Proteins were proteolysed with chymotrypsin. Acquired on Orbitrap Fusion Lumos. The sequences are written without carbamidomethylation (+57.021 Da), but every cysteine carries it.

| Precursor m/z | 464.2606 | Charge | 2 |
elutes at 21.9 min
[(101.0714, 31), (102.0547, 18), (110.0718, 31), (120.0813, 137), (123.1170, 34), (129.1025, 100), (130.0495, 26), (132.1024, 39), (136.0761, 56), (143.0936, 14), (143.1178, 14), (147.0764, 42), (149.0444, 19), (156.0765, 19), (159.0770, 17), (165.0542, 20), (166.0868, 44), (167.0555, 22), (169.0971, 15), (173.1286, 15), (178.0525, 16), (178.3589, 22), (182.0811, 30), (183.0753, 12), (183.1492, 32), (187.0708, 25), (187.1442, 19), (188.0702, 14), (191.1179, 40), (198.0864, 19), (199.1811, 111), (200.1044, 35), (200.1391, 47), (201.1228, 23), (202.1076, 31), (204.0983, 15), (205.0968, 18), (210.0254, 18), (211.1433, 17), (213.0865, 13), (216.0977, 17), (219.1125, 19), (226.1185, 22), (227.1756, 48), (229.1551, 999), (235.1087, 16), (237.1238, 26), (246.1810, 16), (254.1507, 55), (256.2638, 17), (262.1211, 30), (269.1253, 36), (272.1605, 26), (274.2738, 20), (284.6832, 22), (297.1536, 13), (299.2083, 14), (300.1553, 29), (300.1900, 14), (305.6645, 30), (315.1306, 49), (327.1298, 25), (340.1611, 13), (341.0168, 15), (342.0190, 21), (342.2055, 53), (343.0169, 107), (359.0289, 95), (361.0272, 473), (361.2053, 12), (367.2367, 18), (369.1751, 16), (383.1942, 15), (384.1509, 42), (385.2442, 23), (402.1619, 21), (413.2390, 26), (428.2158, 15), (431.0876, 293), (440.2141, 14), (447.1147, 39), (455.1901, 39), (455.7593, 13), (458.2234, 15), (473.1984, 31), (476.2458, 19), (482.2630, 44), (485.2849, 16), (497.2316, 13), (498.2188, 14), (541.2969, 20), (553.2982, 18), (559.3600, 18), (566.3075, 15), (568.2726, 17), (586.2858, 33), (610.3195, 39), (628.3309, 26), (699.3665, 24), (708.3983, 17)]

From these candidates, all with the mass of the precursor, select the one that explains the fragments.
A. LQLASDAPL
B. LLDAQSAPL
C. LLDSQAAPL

LLDAQSAPL, listed as B. A count of matched b and y ions gives 5 for A, 9 for B and 7 for C.

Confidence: confident
Fragment annotation: 101.0714 (immonium Q); 132.1024 (y1); 199.1811 (a2); 211.1433 (y2-H2O); 227.1756 (b2); 229.1551 (y2); 300.1553 (int. LDA); 300.1900 (y3); 315.1306 (int. DAQ); 342.2055 (b3); 385.2442 (a4); 402.1619 (int. DAQS); 413.2390 (b4); 428.2158 (int. LDAQ); 541.2969 (b5); 610.3195 (b6-H2O); 628.3309 (b6); 699.3665 (b7)